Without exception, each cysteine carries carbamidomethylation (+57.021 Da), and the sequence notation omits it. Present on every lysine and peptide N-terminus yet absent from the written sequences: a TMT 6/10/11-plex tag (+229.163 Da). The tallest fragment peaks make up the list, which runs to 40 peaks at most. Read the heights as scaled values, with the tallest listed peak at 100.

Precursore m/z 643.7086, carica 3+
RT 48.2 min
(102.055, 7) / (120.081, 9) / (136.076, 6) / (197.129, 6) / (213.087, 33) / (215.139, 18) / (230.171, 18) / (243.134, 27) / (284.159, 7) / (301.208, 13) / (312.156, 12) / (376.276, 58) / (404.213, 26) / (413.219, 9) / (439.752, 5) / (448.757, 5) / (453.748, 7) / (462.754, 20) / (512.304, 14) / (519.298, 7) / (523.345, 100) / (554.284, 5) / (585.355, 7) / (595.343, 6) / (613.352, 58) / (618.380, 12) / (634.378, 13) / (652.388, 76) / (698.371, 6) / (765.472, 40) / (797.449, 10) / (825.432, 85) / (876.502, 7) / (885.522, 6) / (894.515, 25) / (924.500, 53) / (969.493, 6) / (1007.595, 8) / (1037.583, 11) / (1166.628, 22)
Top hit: ILVN(+0.98)SQYTASVFK
Confidence: unlikely, 25%
Next best: ERFRSYAPLGFK (unlikely, 10%)
Measured neutral mass: 1928.104 Da
Peak labels (best match): imm(F) (120.081) | imm(Y) (136.076) | whole tag (230.171) | y(1) (376.276) | y(2) (523.345) | b(6) (885.522)

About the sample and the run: This one is from Rattus norvegicus. Conditions of this sample: material: adenohypophysis; multiplexed conditions: negative control and GnRH (gonadorelin) treated. Enzymatic digestion was performed using trypsin. These are HCD spectra acquired on Q Exactive HF.